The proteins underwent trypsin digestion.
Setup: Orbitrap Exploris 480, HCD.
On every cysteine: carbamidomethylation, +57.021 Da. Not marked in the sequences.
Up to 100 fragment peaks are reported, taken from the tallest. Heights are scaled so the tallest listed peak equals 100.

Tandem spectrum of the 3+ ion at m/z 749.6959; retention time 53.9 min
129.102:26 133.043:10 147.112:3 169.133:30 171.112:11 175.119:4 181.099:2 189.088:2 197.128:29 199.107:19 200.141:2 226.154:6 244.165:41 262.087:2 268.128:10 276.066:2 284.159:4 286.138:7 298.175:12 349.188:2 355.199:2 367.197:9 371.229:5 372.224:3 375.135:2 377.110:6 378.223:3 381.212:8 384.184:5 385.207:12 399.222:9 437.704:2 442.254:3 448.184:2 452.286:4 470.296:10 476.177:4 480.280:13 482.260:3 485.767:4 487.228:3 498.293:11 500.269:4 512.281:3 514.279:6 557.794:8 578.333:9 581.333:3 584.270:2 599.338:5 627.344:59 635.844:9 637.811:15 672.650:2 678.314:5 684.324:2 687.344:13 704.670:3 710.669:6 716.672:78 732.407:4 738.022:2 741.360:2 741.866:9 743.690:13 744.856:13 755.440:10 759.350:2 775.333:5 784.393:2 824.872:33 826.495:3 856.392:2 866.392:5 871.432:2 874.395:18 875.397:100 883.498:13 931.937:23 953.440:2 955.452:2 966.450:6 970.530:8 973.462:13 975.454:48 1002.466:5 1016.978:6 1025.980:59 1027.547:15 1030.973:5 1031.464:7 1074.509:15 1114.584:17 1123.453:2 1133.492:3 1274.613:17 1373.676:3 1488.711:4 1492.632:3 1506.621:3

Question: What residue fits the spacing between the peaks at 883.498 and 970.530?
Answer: A residue mass of 87.032, that of serine (S), matches the observed gap of 87.032.

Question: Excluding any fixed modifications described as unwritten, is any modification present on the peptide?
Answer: No reportable modification.

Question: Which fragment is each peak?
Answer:
mz,ion
129.102,y1-H2O
133.043,imm(C(cam))
147.112,y1
169.133,a2
171.112,int(PT-CO)
181.099,int(PT-H2O)
189.088,int(TS)
197.128,b2
199.107,int(PT)
200.141,int(AK)
226.154,y2-H2O
244.165,y2
262.087,int(TC)
268.128,int(PTS-H2O)
276.066,int(CD)
286.138,int(PTS)
298.175,b3
355.199,y3-NH3
367.197,b4-H2O
372.224,y3
375.135,int(CDV)
377.110,int(TCD)
378.223,y7++
384.184,int(PGTQ)
385.207,b4
399.222,int(PTSI)
442.254,y9++
470.296,a5
476.177,int(TCDV)
480.280,b5-H2O
485.767,y10++
498.293,b5
500.269,int(PTSIT)
512.281,y5-H2O
514.279,y11++
557.794,y12++
581.333,b6-H2O
599.338,b6
627.344,y6
637.811,y13++
684.324,y20+++
687.344,y14++
716.672,y21+++
741.360,b7-H2O
743.690,parent-H2O+++
744.856,y15++
755.440,y7
824.872,y16++
856.392,b8-H2O
866.392,y17-H2O++
874.395,b8
875.397,y17++
883.498,y9
931.937,y18++
955.452,b9-H2O
966.450,y19-H2O++
970.530,y10
973.462,b9
975.454,y19++
1002.466,b20++
1016.978,y20-H2O++
1025.980,y20++
1027.547,y11
1074.509,y21++
1114.584,y12
1133.492,b10
1274.613,y13
1373.676,y14
1488.711,y15
1492.632,b15

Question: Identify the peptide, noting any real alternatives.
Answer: VPTSITCDVCSGSGAKPGTQPK
Confidence: near certain, 99%